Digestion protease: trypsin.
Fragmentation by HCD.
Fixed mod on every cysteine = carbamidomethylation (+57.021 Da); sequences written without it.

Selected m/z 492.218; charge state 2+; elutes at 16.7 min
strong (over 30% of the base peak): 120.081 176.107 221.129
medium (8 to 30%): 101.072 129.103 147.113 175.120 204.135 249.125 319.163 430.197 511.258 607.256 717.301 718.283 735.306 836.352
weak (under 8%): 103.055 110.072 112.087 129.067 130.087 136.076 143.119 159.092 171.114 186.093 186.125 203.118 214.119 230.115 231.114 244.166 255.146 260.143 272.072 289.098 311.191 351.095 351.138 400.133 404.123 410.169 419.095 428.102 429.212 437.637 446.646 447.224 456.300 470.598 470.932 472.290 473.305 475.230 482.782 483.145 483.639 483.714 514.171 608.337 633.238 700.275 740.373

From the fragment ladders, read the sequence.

Precursor record: m/z 492.218 | charge 2+ | neutral mass 982.421 Da.

y ions: C-terminus first, starting mass water plus a proton (19.018):
y1 147.113: +128.095 = K
y2 204.135: +57.022 = G
y3 319.163: +115.028 = maybe D
y4 447.224: +128.061 = Q
y5 607.256: +160.032 = C(+57.02)
y6 735.306: +128.050 = Q
y7 836.352: +101.046 = T
From: last y ion; to: whole peptide (MH+); difference: 147.08 = F

Reading, N- to C-terminus: FTQCQ[115.028 Da]GK (unresolved stretches are given as masses).

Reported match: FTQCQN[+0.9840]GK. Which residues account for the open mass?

N[+0.9840] accounts for the 115.028 gap (calc. 115.027).
Peptide mass: 982.418 Da (calculated).

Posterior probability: 99%
Peak assignments: 147.113 [y1], 204.135 [y2], 319.163 [y3], 447.224 [y4], 607.256 [y5], 735.306 [y6], 836.352 [y7], 249.125 [b2], 129.103 [y1-18], 130.087 [y1-17], 186.125 [y2-18], 429.212 [y4-18], 430.197 [y4-17], 718.283 [y6-17], 410.169 [y7-17^2], 231.114 [b2-18], 221.129 [a2], 230.115 [TQ internal], 289.098 [QC internal], 404.123 [CQN[+0.9840] internal], 101.072 [immonium Q], 120.081 [immonium F]